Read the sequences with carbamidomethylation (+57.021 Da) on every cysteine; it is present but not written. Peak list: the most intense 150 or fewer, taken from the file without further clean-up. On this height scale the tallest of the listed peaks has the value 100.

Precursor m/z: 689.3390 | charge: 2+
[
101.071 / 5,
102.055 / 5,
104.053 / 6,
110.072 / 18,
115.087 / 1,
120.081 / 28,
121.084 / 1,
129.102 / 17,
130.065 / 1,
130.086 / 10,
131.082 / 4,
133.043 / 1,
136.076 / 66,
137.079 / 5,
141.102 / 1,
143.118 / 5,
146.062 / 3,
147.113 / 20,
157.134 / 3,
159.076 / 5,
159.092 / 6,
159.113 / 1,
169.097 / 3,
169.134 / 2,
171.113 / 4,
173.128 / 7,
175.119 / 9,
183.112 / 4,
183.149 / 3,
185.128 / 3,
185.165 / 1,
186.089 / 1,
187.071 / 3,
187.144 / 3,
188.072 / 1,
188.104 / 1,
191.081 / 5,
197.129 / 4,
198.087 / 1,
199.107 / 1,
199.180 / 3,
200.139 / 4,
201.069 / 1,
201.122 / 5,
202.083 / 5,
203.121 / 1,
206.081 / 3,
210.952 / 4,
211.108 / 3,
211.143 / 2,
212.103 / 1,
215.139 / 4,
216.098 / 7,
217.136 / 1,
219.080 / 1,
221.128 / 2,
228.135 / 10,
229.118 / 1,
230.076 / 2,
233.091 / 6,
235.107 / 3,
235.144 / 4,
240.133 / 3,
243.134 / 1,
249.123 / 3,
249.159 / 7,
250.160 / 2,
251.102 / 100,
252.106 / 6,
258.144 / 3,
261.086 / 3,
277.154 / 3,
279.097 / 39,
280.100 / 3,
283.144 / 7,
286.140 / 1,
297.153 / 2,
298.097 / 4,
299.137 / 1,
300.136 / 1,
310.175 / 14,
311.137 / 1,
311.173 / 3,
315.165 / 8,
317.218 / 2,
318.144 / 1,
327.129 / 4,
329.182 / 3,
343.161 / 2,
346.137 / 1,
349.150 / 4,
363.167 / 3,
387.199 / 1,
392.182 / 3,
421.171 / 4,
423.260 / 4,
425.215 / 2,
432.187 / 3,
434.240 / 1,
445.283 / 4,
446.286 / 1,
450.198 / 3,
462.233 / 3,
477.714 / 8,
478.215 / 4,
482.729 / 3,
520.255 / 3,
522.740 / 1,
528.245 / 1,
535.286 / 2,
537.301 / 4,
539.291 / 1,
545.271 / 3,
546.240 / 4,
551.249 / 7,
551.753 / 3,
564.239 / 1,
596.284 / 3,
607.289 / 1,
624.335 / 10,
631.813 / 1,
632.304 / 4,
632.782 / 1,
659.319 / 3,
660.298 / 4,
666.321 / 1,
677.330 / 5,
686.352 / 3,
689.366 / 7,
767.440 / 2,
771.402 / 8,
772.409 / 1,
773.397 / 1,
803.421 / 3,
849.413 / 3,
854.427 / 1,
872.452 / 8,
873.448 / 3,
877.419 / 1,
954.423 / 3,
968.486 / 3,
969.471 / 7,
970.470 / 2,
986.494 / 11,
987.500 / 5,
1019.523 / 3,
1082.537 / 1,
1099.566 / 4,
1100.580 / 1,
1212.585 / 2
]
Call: DYLNTFSNIYK [confident]
Modifications: none
Molecular formula: C64H92N14O20
Calculated mass: 1376.6612 Da
Backbone bonds with an ion: 9 of 10
Precursor neutral mass: 1376.663 Da
Matched peaks:
- 120.08: Imm-F
- 121.08: Imm-F 13C
- 129.10: y(1)-H2O
- 130.09: y(1)-NH3
- 136.08: Imm-Y
- 137.08: Imm-Y 13C
- 147.11: y(1)
- 188.10: internal-NT-CO
- 198.09: internal-NT-H2O
- 200.14: internal-LN-CO
- 202.08: internal-SN
- 216.10: internal-NT
- 221.13: internal-TF-CO
- 228.14: internal-LN
- 235.11: internal-FS
- 249.12: internal-TF
- 249.16: internal-YL-CO
- 250.16: internal-YL-CO 13C
- 251.10: a(2)
- 252.11: a(2) 13C
- 261.09: b(2)-H2O
- 277.15: internal-YL
- 279.10: b(2)
- 280.10: b(2) 13C
- 297.15: internal-SNI-H2O
- 310.18: y(2)
- 311.17: internal-LNT-H2O
- 315.17: internal-SNI
- 329.18: internal-LNT
- 349.15: internal-FSN
- 363.17: internal-NTF
- 392.18: b(3)
- 423.26: y(3)
- 450.20: internal-NTFS
- 462.23: internal-FSNI
- 537.30: y(4)
- 624.34: y(5)
- 771.40: y(6)
- 772.41: y(6) 13C
- 872.45: y(7)
- 873.45: y(7) 13C
- 968.49: y(8)-H2O
- 969.47: y(8)-NH3
- 970.47: y(8)-NH3 13C
- 986.49: y(8)
- 987.50: y(8) 13C

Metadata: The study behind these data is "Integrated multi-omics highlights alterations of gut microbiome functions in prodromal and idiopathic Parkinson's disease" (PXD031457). Sample details: organism: human gut metagenome; material: feces. For digestion, trypsin was used. The instrument in this experiment was Q Exactive HF.